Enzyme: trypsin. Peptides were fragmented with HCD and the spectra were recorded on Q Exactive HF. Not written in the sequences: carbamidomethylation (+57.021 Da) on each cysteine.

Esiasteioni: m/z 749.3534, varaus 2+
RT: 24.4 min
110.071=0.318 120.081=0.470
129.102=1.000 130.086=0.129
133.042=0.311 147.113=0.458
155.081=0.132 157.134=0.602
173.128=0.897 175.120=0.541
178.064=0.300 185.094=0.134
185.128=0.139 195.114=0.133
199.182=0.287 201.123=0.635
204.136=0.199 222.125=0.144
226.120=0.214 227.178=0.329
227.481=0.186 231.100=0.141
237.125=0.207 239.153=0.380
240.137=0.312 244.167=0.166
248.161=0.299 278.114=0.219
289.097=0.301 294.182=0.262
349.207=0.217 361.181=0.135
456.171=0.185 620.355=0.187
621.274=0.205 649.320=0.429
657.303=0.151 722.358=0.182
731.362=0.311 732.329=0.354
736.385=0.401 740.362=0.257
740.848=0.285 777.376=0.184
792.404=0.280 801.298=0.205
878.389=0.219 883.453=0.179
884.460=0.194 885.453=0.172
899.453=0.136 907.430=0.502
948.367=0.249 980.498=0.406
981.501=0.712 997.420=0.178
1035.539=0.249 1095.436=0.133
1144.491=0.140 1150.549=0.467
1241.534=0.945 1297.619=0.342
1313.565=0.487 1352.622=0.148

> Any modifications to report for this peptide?
No modification to report.

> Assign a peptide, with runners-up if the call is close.
KQPFCDGSHFFK - confident, 99%

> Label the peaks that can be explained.
| m/z | ion |
|---|---|
| 110.071 | imm. H |
| 120.081 | imm. F |
| 129.102 | y1-H2O+ |
| 130.086 | y1-NH3+ |
| 133.042 | imm. C(cam) |
| 147.113 | y1+ |
| 239.153 | b2-H2O+ |
| 240.137 | b2-NH3+ |
| 294.182 | y2+ |
| 621.274 | y10++ |
| 722.358 | y6+ |
| 740.848 | precursor-NH3++ |
| 997.420 | y8+ |
| 1144.491 | y9+ |
| 1241.534 | y10+ |

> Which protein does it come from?
MLLT6, PHD finger containing (MLLT6, F1MLY5), residues 1133 to 1144; it is shared, with other genes numbering 1.

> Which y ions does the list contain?
y1, y2, y6, y8, y9 and y10.

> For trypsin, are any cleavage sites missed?
1 in total, after K1.

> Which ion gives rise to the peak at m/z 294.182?
The annotation at m/z 294.182 is y2+, which stands for the last 2 residues (FK), charge 1+.